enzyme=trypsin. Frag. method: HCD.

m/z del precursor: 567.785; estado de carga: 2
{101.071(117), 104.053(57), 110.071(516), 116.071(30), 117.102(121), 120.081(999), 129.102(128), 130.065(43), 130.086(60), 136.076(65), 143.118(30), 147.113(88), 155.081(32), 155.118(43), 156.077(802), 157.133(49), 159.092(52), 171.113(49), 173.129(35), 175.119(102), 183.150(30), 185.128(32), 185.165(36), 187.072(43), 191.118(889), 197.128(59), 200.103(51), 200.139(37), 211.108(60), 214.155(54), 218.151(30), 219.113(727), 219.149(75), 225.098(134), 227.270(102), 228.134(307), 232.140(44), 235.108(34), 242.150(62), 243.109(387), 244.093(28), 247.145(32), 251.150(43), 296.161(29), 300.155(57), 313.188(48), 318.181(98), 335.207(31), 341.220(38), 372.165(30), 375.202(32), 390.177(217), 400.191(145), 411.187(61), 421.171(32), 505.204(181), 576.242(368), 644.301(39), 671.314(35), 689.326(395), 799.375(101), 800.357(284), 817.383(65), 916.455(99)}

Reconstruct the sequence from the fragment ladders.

The precursor m/z of 567.785 at charge 2+ translates to a neutral mass of 1133.555 Da.

y series | from C-terminus | start H2O + H+ (19.018):
y1 156.077: +137.059 = H
y2 243.109: +87.032 = S
y3 390.177: +147.068 = F
y4 505.204: +115.027 = D
y5 576.242: +71.038 = A
y6 689.326: +113.084 = L/I
y7 817.383: +128.057 = Q
y8 916.455: +99.072 = V
Going from the last y ion to the whole peptide (MH+): 218.11 = a gap consistent with A + F

With a proton (1.007) as the starting point, the b ladder from the N-terminus reads:
b2 219.113: +218.106 = a gap consistent with A + F
b3 318.181: +99.068 = V

These steps get as far as (218.106 Da)VQLADFSH, leaving the gaps open. L is written for L/I.

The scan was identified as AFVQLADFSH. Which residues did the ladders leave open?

AF accounts for the 218.106 gap (calc. 218.106).
Its calculated mass is 1133.551 Da, and the precursor gives 1133.555.

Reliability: 0.99
Explained peaks: 101.071 is imm Q; 110.071 is imm H; 120.081 is imm F; 156.077 is y1; 157.133 is LA-CO internal; 185.128 is LA internal; 187.072 is AD internal; 191.118 is a2; 200.139 is VQ-CO internal; 214.155 is QL-CO internal; 219.113 is b2; 219.149 is FV-CO internal; 225.098 is y2-H2O; 228.134 is VQ internal; 235.108 is FS internal; 242.150 is QL internal; 243.109 is y2; 247.145 is FV internal; 300.155 is LAD internal; 313.188 is QLA internal; 318.181 is b3; 341.220 is VQL internal; 372.165 is y3-H2O; 375.202 is FVQ internal; 390.177 is y3; 400.191 is y7-H2O(2+); 421.171 is ADFS internal; 505.204 is y4; 576.242 is y5; 671.314 is y6-H2O; 689.326 is y6; 799.375 is y7-H2O; 800.357 is y7-NH3; 817.383 is y7; 916.455 is y8